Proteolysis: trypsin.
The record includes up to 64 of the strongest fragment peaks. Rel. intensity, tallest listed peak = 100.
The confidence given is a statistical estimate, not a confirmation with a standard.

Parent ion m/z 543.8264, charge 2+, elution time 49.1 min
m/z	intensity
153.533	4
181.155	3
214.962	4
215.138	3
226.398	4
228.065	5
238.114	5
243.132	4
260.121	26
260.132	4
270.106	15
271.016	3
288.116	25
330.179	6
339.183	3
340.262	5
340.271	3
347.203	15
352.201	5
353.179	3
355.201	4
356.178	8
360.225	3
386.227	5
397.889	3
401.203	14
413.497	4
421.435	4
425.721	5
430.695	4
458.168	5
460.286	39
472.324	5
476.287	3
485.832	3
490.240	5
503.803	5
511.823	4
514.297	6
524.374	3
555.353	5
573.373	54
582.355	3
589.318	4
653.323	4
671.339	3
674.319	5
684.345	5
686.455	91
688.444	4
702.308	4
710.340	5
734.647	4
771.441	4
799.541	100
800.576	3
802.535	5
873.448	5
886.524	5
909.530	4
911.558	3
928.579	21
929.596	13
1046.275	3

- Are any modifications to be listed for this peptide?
  Yes, it is modified: carbamidomethylation on the N-terminus.

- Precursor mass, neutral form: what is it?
  Take the m/z, subtract 1.00728, multiply what remains by 2, and you get 1085.638 Da.

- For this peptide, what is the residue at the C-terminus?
  Arginine, R.

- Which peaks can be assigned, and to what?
  - y3+, 347.203
- y4+, 460.286
- y5+, 573.373
- y6+, 686.455
- y7+, 799.541
- y8+, 928.579
- b2+, 288.116
- b3+, 401.203
- y3-NH3+, 330.179
- y5-H2O+, 555.353
- y8-NH3+, 911.558
- b2-H2O+, 270.106
- a2+, 260.121
- int EI-CO, 215.138
- int EI, 243.132
- int III, 340.262

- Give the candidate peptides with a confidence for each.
  (cam)-TEIIILATR [85%]

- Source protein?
  Small ribosomal subunit protein uS3 (RPS3, P23396), residues 46 to 54.

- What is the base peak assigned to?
  At m/z 799.541: y7+, corresponding to the last 7 residues (IIILATR), charge 1+.

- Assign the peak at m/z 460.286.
  m/z 460.286 is y4+: the last 4 residues (LATR), charge 1+.